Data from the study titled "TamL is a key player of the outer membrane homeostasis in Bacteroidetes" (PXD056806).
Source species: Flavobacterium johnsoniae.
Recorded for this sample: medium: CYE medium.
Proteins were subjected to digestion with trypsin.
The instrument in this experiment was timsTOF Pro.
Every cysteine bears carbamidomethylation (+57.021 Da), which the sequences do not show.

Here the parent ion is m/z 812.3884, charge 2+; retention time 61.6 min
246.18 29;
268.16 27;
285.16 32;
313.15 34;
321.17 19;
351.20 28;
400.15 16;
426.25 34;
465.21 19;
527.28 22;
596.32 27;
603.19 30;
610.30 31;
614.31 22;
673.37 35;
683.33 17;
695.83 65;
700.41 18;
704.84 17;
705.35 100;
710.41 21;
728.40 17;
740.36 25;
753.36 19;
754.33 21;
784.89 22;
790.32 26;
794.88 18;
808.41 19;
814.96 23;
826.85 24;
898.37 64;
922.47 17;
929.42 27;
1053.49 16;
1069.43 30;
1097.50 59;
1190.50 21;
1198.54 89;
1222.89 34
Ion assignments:
y2: 246.18
a4: 285.16
b4: 313.15
b6: 527.28
y5: 610.30
b7: 614.31
y13-H2O++: 695.83
y13++: 704.84
y14++: 740.36
y10: 1097.50
y11: 1198.54
Sequence: GSAPITSIDGDFGCVK
Est. probability: 99%
Could also be: none close
Mods: only the fixed ones; Precursor error: +0.8 ppm; Backbone bonds with an ion: 8 of 15; Protein match: 16S rRNA (Guanine(966)-N(2))-methyltransferase RsmD (SAMN05444388_11417, A0A1M5UJ91); Taxon: Flavobacterium johnsoniae; Order not fixed by the main ion series: G1-S2, I8-D11, F12-C14, V15-K16